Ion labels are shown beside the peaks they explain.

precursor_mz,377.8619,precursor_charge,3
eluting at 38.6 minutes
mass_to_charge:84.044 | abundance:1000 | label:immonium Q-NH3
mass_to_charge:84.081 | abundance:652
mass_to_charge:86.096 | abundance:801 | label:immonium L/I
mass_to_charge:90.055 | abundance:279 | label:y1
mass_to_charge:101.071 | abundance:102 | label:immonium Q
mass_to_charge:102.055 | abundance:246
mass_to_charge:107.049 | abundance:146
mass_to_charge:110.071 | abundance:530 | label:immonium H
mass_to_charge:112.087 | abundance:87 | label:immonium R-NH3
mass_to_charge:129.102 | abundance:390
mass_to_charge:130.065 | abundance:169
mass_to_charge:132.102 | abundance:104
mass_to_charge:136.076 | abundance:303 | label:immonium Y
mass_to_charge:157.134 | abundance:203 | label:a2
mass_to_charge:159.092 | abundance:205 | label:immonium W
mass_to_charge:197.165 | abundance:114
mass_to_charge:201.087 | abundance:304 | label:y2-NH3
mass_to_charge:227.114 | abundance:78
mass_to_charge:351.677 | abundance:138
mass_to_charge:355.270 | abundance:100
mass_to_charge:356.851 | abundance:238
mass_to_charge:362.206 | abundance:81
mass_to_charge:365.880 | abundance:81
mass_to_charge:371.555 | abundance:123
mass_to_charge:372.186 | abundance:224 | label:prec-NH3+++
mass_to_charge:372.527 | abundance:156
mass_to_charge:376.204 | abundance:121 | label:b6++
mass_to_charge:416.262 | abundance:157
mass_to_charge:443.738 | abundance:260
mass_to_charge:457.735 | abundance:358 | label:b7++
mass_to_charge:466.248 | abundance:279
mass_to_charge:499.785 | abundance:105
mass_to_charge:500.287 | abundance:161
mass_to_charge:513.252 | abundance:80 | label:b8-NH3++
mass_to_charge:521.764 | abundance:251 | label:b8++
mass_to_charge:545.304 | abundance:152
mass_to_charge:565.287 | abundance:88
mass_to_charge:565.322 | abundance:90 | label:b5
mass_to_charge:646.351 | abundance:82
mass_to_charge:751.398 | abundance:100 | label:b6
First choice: ALHSRWYQA (confident)
Molecular formula: C52H74N16O13
Calculated mass: 1130.5621 Da
Explained intensity: 55%
Bonds covered: 4 of 8
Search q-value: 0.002
Precursor neutral mass: 1130.564 Da
Residues whose order the peaks leave open: A1-R5
Probably mixed in: KLLETERQL [z=3] - y1 at 132.102, b3 at 355.270, y3 at 416.262, y4 at 545.304, y5 at 646.351

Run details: The sample was sourced from Homo sapiens. Recorded for this sample: run type: fraction series; strain: SK-N-MC expressing HLA-A*02:01; material: cells; health: Ewing sarcoma; treatment: interferon gamma; dose: 100 IU/mL; time: 24 h; extract: HLA class I peptides (bb7.2 immunoprecipitation); fraction: 6. Note that the peptides were measured with no protease digestion. These are HCD spectra acquired on Orbitrap Fusion.